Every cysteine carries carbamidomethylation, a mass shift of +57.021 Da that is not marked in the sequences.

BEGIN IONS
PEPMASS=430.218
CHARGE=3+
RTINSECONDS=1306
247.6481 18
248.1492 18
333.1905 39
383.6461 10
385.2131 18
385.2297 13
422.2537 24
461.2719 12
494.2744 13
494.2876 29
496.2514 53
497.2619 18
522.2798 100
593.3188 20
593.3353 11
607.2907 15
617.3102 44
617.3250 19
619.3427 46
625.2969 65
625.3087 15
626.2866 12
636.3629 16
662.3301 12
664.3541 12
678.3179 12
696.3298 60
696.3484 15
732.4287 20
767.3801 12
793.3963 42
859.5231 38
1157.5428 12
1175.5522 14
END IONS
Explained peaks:
ion	m/z
y3	333.1905
y4	496.2514
y5	625.2969
y6	696.3298
y7	767.3801
y10	1175.5522
b3	385.2131
b4	522.2798
b5	593.3188
b6	664.3541
b7	793.3963
y5-H2O	607.2907
y6-H2O	678.3179
y10-H2O	1157.5428
a4	494.2876
a6	636.3629
Top candidate: IRDHAAEYSAR
Match confidence: 65%
Could also be: LRDHAAEYSAR (30%)
Precursor neutral mass: 1287.632 Da

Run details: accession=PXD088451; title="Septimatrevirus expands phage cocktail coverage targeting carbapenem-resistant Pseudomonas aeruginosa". Proteolytic enzyme: trypsin. Instrument for these spectra: timsTOF HT.